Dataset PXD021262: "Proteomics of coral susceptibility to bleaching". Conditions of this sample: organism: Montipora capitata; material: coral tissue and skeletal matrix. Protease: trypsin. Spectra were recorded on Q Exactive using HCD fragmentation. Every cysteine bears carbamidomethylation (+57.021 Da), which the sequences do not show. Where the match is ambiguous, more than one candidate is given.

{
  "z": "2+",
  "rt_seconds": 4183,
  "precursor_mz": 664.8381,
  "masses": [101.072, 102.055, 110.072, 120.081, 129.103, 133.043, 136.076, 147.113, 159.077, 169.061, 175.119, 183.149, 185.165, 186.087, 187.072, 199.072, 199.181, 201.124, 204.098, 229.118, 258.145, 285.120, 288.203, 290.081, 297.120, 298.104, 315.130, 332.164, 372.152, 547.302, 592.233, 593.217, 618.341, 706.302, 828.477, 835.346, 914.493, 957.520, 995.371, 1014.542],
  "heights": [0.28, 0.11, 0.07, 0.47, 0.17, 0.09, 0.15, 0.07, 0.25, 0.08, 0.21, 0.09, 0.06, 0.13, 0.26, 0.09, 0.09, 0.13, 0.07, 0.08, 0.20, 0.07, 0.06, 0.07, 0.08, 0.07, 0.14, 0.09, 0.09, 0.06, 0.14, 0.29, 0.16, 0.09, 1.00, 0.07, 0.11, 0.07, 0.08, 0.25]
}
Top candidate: DAQGEPIACVIR
Posterior probability: 99%
Other candidates: none in contention
Calculated mass: 1327.6554 Da
Precursor mass error: +4.7 ppm
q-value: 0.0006
Order not shown by the fragments: D1-A2, P6-I7, C9-V10
Fragment assignments:
mz,ion
175.12,y1
288.20,y2
547.30,y4
618.34,y5
828.48,y7
957.52,y8
1014.54,y9
187.07,b2
315.13,b3
372.15,b4
169.06,b2-18
297.12,b3-18
298.10,b3-17
159.08,a2
186.09,QG internal
101.07,Imm-Q
102.06,Imm-E
133.04,Imm-C(cam)